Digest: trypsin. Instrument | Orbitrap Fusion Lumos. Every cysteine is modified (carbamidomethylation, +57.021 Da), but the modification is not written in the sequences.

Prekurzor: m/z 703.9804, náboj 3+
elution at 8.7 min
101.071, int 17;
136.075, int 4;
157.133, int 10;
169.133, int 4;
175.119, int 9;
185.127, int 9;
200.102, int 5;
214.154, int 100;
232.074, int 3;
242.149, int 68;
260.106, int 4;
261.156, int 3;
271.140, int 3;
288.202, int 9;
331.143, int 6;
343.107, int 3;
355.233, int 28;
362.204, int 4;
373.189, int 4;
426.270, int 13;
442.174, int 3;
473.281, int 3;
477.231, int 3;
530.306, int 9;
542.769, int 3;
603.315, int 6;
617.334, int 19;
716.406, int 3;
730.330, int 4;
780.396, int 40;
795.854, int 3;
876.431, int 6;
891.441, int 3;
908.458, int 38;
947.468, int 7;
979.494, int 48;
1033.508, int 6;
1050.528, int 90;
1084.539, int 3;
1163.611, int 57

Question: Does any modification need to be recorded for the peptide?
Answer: None to report.

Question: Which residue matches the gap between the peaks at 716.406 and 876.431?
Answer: The gap amounts to 160.025; the matching residue is cysteine (C) with carbamidomethylation at residue mass 160.031.

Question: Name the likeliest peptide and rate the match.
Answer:
* ALGDYMGASCHACIGGTNVR: confident

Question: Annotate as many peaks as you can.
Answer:
y1 175.119
y6 603.315
y7 716.406
y8 876.431
y9 947.468
y10 1084.539
y10^2 542.769
y14^2 730.330
y15^2 795.854
b2 185.127
b3 242.149
a2 157.133
a3 214.154
int MGA 260.106
int CIG 331.143
Y immonium 136.075

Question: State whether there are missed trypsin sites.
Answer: No missed sites.

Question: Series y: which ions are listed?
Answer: y1, y6, y7, y8, y9, y10, y14 and y15.

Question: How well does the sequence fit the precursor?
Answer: The calculated m/z comes out at 703.9803, for an error of +0.2 ppm.

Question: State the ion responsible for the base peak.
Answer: m/z 214.154 = a3; the first 3 residues (ALG), charge 1+, minus CO.